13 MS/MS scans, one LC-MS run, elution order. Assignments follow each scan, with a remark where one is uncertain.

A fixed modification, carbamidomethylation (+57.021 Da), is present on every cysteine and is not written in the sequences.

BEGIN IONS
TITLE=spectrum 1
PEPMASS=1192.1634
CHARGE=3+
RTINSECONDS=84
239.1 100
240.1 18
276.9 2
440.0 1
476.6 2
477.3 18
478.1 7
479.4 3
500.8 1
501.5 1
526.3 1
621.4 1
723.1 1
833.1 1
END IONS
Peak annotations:
m/z 477.3: y5
m/z 239.1: y5^2 or b4^2
m/z 478.1: y5 M+1
Sequences that fit:
1. M[+15.9949]DTIQEDPSTDSHM[+15.9949]DEDGFEKDPFPNSSTAAK [tentative]

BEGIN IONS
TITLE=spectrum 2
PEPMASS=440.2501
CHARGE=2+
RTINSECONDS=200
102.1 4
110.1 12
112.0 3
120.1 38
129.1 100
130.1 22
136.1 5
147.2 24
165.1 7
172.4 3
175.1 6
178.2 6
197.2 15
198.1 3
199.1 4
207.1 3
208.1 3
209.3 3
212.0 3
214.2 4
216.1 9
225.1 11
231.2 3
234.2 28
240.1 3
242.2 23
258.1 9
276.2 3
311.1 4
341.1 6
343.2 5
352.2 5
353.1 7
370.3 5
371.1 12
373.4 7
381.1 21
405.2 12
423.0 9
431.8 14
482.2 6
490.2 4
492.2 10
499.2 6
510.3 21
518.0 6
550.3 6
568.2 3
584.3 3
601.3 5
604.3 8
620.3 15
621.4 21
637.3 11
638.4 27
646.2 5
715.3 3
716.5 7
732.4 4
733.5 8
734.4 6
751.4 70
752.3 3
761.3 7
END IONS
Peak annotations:
m/z 147.2: y1 +K
m/z 234.2: y2 +S
m/z 381.1: y3 +F
m/z 510.3: y4 +E
m/z 638.4: y5 +Q
m/z 751.4: y6 +L
m/z 242.2: b2 +KL
m/z 370.3: b3 +Q
m/z 499.2: b4 +E
m/z 733.5: b6 +FS
m/z 129.1: y1-H2O
m/z 216.1: y2-H2O
m/z 620.3: y5-H2O
m/z 621.4: y5-NH3
m/z 225.1: b2-NH3
m/z 352.2: b3-H2O
m/z 482.2: b4-NH3
m/z 715.3: b6-H2O
m/z 716.5: b6-NH3
m/z 214.2: a2
m/z 120.1: immonium F
m/z 752.3: y6 M+1
Sequences that fit:
1. KLQEFSK [firm]

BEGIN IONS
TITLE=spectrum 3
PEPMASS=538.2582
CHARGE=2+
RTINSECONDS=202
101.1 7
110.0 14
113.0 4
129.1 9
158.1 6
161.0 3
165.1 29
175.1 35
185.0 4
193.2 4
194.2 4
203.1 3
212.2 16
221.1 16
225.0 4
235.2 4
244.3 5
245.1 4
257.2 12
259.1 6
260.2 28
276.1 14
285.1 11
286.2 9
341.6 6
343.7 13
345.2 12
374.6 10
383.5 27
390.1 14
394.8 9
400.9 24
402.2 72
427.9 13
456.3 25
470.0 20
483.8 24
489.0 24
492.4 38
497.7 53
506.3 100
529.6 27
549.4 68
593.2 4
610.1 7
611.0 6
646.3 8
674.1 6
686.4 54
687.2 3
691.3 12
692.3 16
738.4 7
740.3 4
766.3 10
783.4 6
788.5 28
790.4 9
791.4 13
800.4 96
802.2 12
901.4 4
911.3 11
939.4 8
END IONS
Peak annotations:
m/z 175.1: y1 +R
m/z 345.2: y3 +AV
m/z 402.2: y4 +G
m/z 549.4: y5 +F
m/z 686.4: y6 +H
m/z 343.7: y6^2
m/z 800.4: y7 +N
m/z 400.9: y7^2
m/z 276.1: b2 +M[+15.9949]Q
m/z 390.1: b3 +N
m/z 802.2: b7
m/z 901.4: b8 +V
m/z 158.1: y1-NH3
m/z 257.2: y2-NH3
m/z 783.4: y7-NH3
m/z 259.1: b2-NH3
m/z 646.3: a5
m/z 110.0: immonium H
m/z 687.2: y6 M+1
Sequences that fit:
1. M[+15.9949]QNHFGAVR [firm]

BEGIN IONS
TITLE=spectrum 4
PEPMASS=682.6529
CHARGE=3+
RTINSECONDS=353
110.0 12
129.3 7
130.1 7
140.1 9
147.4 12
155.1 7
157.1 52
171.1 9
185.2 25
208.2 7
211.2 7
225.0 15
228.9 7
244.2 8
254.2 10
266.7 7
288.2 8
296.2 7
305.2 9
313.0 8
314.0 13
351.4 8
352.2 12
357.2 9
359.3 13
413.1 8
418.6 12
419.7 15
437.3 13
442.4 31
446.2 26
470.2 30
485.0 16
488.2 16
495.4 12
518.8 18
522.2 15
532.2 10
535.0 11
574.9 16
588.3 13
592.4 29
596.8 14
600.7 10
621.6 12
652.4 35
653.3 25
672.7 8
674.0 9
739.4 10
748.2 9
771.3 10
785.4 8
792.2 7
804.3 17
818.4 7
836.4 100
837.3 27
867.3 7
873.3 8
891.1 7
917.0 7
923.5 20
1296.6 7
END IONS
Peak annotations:
m/z 305.2: y3 +SAK
m/z 442.4: y4 +H
m/z 652.4: y6 +PI
m/z 739.4: y7 +S
m/z 836.4: y8 +P
m/z 923.5: y9 +S
m/z 592.4: y17^3
m/z 621.6: y18^3 +S
m/z 185.2: b2 +SP
m/z 488.2: b5 +SES
m/z 818.4: y8-H2O
m/z 254.2: b3-H2O
m/z 470.2: b5-H2O
m/z 804.3: b8-H2O
m/z 596.8: b12-H2O^2
m/z 157.1: a2
m/z 244.2: a3
m/z 110.0: immonium H
m/z 837.3: y8 M+1
Sequences that fit:
1. SPSESSCSSLTSPSPIHSAK [firm]

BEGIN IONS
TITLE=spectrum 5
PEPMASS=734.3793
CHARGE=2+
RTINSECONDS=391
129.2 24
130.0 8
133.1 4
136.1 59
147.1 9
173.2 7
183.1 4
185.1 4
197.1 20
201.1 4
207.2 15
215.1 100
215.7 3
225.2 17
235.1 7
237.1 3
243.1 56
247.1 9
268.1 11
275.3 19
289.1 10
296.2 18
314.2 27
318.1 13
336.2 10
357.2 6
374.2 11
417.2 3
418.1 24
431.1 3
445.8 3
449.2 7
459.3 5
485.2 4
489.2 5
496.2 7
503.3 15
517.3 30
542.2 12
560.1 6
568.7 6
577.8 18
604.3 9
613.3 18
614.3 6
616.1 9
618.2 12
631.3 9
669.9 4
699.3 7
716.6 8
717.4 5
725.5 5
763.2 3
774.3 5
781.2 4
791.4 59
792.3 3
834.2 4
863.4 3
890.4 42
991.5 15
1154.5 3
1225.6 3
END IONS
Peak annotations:
m/z 147.1: y1 +K
m/z 275.3: y2 +K
m/z 374.2: y3 +V
m/z 503.3: y4 +E
m/z 631.3: y5 +Q
m/z 791.4: y6 +C
m/z 890.4: y7 +V
m/z 445.8: y7^2
m/z 991.5: y8 +T
m/z 496.2: y8^2
m/z 1154.5: y9 +Y
m/z 577.8: y9^2
m/z 1225.6: y10 +A
m/z 669.9: y11^2 +L
m/z 243.1: b2 +EL
m/z 314.2: b3 +A
m/z 357.2: y3-NH3
m/z 485.2: y4-H2O
m/z 774.3: y6-NH3
m/z 604.3: y10-H2O^2
m/z 225.2: b2-H2O
m/z 296.2: b3-H2O
m/z 459.3: b4-H2O
m/z 560.1: b5-H2O
m/z 215.1: a2
m/z 449.2: a4
m/z 613.3: y5-H2O or y10^2
m/z 725.5: prec-H2O^2
m/z 136.1: immonium Y
m/z 792.3: y6 M+1
Sequences that fit:
1. ELAYTVCQEVKK [firm]

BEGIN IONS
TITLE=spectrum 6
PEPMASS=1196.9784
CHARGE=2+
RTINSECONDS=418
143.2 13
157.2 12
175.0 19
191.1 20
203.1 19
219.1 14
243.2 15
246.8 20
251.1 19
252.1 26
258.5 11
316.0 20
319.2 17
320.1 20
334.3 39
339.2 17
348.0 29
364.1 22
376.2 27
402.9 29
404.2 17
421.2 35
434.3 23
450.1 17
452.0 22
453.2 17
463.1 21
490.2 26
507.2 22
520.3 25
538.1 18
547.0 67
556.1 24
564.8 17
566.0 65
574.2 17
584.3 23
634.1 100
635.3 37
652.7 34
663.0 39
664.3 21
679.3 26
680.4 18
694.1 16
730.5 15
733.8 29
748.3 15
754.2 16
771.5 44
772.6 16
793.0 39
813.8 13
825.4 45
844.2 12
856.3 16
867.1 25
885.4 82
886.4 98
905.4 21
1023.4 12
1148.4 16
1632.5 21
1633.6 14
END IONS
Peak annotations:
m/z 175.0: y1 +R
m/z 319.2: y3 +GS
m/z 376.2: y4 +G
m/z 490.2: y6 +GG
m/z 547.0: y7 +G
m/z 634.1: y8 +S
m/z 771.5: y9 +H
m/z 885.4: y10 +N
m/z 574.2: y12^2 +M[+15.9949]D
m/z 905.4: y18^2
m/z 219.1: b2 +SM
m/z 334.3: b3 +D
m/z 421.2: b4 +S
m/z 584.3: b5 +Y
m/z 157.2: y1-H2O
m/z 316.0: b3-H2O
m/z 679.3: b6-H2O
m/z 191.1: a2
m/z 556.1: a5
m/z 635.3: y8 M+1
m/z 772.6: y9 M+1
Sequences that fit:
1. SMDSYLNQSYGM[+15.9949]DNHSGGGGGSR [firm]

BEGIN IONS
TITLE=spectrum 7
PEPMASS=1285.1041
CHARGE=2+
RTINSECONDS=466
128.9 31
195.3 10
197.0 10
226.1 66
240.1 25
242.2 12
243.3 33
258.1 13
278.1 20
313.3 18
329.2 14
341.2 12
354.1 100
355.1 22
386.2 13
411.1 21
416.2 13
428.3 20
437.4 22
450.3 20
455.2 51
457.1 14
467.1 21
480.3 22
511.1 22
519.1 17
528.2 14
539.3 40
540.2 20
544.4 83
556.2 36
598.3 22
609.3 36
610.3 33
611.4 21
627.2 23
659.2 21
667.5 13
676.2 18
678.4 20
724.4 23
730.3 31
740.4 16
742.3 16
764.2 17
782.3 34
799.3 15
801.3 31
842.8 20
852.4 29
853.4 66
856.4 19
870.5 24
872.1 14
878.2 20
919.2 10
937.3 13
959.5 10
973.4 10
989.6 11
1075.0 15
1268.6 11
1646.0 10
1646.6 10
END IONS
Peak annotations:
m/z 278.1: y2 +MK
m/z 480.3: y4 +TT
m/z 609.3: y5 +E
m/z 740.4: y6 +M
m/z 730.3: y13^2
m/z 1646.0: y15 +AD
m/z 258.1: b2 +EQ
m/z 724.4: b13^2
m/z 128.9: y1-H2O
m/z 240.1: b2-H2O
m/z 455.2: a4
Sequences that fit:
1. EQPQQTVIADHSLSASHMETTMK [firm]

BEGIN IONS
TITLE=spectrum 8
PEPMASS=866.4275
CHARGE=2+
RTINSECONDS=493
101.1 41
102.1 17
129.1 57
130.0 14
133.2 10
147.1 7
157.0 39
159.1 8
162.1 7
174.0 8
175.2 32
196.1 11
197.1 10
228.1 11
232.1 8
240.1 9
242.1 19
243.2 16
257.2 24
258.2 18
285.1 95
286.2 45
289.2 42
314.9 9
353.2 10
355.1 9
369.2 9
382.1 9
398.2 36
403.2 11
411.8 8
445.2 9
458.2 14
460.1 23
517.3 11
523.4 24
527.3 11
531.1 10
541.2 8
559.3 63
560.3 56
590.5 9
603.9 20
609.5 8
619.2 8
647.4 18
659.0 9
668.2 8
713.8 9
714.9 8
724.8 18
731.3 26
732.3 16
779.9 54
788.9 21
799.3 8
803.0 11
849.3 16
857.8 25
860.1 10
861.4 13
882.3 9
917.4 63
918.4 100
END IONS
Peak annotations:
m/z 175.2: y1 +R
m/z 460.1: y3 +WV
m/z 559.3: y4 +V
m/z 731.3: y6 +GD
m/z 917.4: y8 +GE
m/z 523.4: y9^2 +K
m/z 668.2: y11^2 +EC
m/z 157.0: b2 +GV
m/z 285.1: b3 +Q
m/z 398.2: b4 +L
m/z 527.3: b5 +E
m/z 541.2: y4-H2O
m/z 129.1: a2
m/z 257.2: a3 or y2-NH3
m/z 159.1: immonium W
m/z 732.3: y6 M+1
Sequences that fit:
1. GVQLECKGEGDVWVR [firm]

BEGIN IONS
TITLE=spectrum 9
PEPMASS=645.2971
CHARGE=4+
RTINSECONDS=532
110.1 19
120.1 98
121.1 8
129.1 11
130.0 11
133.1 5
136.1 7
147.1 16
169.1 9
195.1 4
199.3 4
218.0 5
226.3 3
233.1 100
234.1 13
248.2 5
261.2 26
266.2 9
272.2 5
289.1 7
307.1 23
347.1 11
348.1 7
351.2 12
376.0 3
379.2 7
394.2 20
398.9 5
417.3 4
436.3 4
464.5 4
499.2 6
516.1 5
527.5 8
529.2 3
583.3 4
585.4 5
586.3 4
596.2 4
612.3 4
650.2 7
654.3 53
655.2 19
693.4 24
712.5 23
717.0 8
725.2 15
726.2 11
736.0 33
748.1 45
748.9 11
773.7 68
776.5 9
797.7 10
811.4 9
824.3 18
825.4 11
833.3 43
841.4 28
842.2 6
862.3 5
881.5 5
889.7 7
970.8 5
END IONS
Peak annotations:
m/z 147.1: y1 +K
m/z 307.1: y2 +C
m/z 394.2: y3 +S
m/z 654.3: y5 +PY
m/z 585.4: y9^2
m/z 748.1: y12^2 +PVE
m/z 797.7: y13^2 +V
m/z 717.0: y18^3
m/z 736.0: y19^3 +G
m/z 773.7: y20^3 +I
m/z 261.2: b2 +FI
m/z 841.4: b15^2
m/z 129.1: y1-H2O
m/z 289.1: y2-H2O
m/z 233.1: a2
m/z 811.4: b21^3 or y21^3
m/z 110.1: immonium H
m/z 120.1: immonium F
m/z 136.1: immonium Y
m/z 655.2: y5 M+1
Sequences that fit:
1. FIIGAHGCEVPVEDREDPYSCK [firm]

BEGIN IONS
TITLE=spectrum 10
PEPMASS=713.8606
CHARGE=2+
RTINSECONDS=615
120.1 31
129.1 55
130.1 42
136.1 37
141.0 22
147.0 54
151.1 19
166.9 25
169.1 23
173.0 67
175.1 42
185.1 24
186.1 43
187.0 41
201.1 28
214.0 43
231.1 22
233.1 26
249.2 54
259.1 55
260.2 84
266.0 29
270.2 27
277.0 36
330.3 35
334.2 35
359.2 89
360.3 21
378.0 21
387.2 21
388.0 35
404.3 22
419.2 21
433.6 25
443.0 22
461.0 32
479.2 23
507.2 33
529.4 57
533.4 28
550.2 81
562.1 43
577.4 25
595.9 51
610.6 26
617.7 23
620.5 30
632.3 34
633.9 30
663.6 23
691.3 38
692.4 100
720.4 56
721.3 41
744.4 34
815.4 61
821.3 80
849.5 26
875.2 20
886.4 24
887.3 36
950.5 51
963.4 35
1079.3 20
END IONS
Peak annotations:
m/z 147.0: y1 +K
m/z 260.2: y2 +L
m/z 359.2: y3 +V
m/z 529.4: y5 +GL
m/z 692.4: y6 +Y
m/z 821.3: y7 +E
m/z 950.5: y8 +E
m/z 201.1: b2 +VT
m/z 129.1: y1-H2O
m/z 173.0: a2
m/z 136.1: immonium Y
m/z 360.3: y3 M+1
Sequences that fit:
1. VTM[+15.9949]EEEYGLVLK [firm]

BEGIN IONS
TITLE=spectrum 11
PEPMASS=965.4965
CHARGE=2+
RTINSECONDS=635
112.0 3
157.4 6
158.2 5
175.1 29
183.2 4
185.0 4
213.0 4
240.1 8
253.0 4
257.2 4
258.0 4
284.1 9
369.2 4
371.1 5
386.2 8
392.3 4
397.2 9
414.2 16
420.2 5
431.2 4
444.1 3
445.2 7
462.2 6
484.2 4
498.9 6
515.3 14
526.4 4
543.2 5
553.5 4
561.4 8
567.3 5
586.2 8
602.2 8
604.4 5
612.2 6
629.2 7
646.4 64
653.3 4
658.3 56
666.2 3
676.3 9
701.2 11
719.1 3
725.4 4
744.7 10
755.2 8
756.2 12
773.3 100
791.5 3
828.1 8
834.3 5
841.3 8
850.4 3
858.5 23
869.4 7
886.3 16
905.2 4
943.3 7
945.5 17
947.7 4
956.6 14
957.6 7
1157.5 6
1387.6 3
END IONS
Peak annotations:
m/z 175.1: y1 +R
m/z 462.2: y4 +STV
m/z 646.4: y6 +AL
m/z 858.5: y8 +PD
m/z 945.5: y9 +S
m/z 258.0: b3 +GSL
m/z 414.2: b4 +R
m/z 543.2: b5 +E
m/z 658.3: b6 +D
m/z 773.3: b7 +D
m/z 886.3: b8 +L
m/z 257.2: y2-NH3
m/z 445.2: y4-NH3
m/z 828.1: y15-H2O^2
m/z 240.1: b3-H2O
m/z 397.2: b4-NH3
m/z 526.4: b5-NH3
m/z 755.2: b7-H2O
m/z 756.2: b7-NH3
m/z 869.4: b8-NH3
m/z 386.2: a4
m/z 515.3: a5
m/z 956.6: prec-H2O^2
Sequences that fit:
1. GSLREDDLVSPDALSTVR [firm]

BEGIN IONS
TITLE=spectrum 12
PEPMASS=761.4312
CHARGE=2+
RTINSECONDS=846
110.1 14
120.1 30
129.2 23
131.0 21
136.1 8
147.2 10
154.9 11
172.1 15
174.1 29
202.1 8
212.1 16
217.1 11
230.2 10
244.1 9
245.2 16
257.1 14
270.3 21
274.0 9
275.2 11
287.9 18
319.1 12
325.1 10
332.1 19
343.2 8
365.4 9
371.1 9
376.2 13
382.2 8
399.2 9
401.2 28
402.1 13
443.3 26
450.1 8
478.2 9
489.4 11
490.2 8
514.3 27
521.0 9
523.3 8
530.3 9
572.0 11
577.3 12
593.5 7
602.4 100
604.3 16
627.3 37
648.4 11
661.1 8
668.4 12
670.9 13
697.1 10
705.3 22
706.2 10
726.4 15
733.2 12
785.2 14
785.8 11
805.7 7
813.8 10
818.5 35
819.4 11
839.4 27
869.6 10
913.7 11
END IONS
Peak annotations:
m/z 443.3: y4
m/z 514.3: y5 +A
m/z 627.3: y6 +I
m/z 726.4: y7 +V
m/z 839.4: y8 +L
m/z 602.4: y12^2
m/z 172.1: b2 +GN
m/z 319.1: b3 +F
m/z 399.2: b4-NH3
m/z 120.1: immonium F
Sequences that fit:
1. GNFPPGLLVIAPGNR [firm]

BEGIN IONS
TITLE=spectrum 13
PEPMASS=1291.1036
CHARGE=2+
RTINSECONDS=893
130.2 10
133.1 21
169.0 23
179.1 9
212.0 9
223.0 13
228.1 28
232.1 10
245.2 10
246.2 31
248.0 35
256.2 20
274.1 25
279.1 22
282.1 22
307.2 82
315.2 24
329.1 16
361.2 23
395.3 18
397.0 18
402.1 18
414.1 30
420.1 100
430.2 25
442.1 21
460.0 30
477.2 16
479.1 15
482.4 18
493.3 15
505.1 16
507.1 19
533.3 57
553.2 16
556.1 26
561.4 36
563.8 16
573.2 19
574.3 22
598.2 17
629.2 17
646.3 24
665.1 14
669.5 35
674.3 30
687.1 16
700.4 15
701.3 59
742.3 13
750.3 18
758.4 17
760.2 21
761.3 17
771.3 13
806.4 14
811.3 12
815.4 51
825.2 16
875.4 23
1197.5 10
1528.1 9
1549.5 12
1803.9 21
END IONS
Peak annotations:
m/z 307.2: y2 +CK
m/z 420.1: y3 +I
m/z 533.3: y4 +I
m/z 701.3: y6 +PA
m/z 758.4: y7 +G
m/z 815.4: y8 +G
m/z 1803.9: y17
m/z 246.2: b3 +GTS
m/z 505.1: b5 +CV
m/z 665.1: b6 +C
m/z 875.4: b8 +LP
m/z 402.1: y3-H2O
m/z 228.1: b3-H2O
m/z 760.2: b7-H2O
m/z 477.2: a5
m/z 750.3: a7
Sequences that fit:
1. GTSCVCLPGFQMISNNGGPAIICK [firm]

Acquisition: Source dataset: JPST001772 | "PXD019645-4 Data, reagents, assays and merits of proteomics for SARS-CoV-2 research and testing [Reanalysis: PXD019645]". Peptides were generated by digestion with trypsin. Instrument of acquisition: Orbitrap Fusion Lumos. The fragment scans are low resolution (about ±0.5 m/z).